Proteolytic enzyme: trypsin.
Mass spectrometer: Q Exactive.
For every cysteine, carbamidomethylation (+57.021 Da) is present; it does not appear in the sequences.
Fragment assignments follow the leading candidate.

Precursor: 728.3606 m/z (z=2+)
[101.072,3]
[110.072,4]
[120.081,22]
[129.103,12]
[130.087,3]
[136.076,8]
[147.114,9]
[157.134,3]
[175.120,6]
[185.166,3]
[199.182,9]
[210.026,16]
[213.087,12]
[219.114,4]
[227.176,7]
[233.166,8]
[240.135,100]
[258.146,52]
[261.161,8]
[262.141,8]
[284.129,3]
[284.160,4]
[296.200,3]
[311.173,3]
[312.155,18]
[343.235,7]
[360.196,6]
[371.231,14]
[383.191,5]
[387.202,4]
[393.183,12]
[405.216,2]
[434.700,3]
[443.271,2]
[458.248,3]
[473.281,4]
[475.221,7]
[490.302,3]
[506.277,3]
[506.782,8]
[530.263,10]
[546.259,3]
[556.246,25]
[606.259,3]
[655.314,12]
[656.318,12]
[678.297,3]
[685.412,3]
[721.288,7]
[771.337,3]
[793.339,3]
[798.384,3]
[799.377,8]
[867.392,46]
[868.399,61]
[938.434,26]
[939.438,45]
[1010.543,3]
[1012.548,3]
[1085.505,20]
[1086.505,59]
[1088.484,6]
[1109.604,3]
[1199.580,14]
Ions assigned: y1 +K (147.114), y2 +D (262.141), y3 +M (393.183), y4 +Y (556.246), y5 +V (655.314), y7 +PD (867.392), y8 +A (938.434), y9 +F (1085.505), b3 +GSL (258.146), b4 +L (371.231), y1-18 (129.103), y1-17 (130.087), b3-18 (240.135), a4 (343.235), LL-28 internal (199.182), PD internal (213.087), FA internal (219.114), LL internal (227.176), LF-28 internal (233.166), LF internal (261.161), PDV internal (312.155), APDV internal (383.191), PDVY internal (475.221), PDVYM internal (606.259), PDVYMD internal (721.288), imm. F (120.081), imm. Y (136.076)
Top candidate: GSLLFAPDVYMDK - 0.99
Formula: C67H102N14O20S
Monoisotopic mass: 1454.7116 Da
Mass error: -3.4 ppm
Share of listed intensity explained: 59%
Precursor neutral mass: 1454.707 Da